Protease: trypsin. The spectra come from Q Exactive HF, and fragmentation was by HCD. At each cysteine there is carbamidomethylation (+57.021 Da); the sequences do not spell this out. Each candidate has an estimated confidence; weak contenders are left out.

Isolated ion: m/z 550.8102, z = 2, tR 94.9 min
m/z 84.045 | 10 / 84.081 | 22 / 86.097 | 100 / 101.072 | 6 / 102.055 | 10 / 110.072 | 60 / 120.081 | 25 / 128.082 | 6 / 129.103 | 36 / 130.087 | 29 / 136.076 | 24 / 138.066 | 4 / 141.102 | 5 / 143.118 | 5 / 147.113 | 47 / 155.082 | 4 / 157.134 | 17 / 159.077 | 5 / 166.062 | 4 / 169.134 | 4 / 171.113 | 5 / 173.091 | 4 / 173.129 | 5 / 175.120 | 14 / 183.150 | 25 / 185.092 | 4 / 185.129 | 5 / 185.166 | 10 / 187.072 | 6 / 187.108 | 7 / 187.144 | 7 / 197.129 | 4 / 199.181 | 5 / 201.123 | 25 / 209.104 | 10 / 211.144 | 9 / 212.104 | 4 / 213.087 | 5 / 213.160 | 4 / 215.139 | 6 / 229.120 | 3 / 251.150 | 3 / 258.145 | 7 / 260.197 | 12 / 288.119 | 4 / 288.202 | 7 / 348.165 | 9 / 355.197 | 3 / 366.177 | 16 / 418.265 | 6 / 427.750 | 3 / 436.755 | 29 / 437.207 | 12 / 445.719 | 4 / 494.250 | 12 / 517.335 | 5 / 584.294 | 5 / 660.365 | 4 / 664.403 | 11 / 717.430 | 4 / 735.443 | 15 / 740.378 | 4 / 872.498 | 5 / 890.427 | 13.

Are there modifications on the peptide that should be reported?
No, none.

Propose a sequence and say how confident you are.
- DIHAFVGTLK: 0.99

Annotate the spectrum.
[(147.113, "y1"), (260.197, "y2"), (418.265, "y4"), (517.335, "y5"), (664.403, "y6"), (735.443, "y7"), (872.498, "y8"), (436.755, "y8²⁺"), (229.120, "b2"), (366.177, "b3"), (437.207, "b4"), (584.294, "b5"), (740.378, "b7"), (129.103, "y1-H2O"), (130.087, "y1-NH3"), (717.430, "y7-H2O"), (427.750, "y8-H2O²⁺"), (348.165, "b3-H2O"), (201.123, "a2"), (159.077, "GT internal"), (187.144, "TL-CO internal"), (197.129, "TL-H2O internal"), (209.104, "HA internal"), (215.139, "TL internal"), (251.150, "IH internal"), (258.145, "VGT internal"), (84.081, "imm. K-NH3"), (86.097, "imm. L/I"), (110.072, "imm. H"), (120.081, "imm. F")]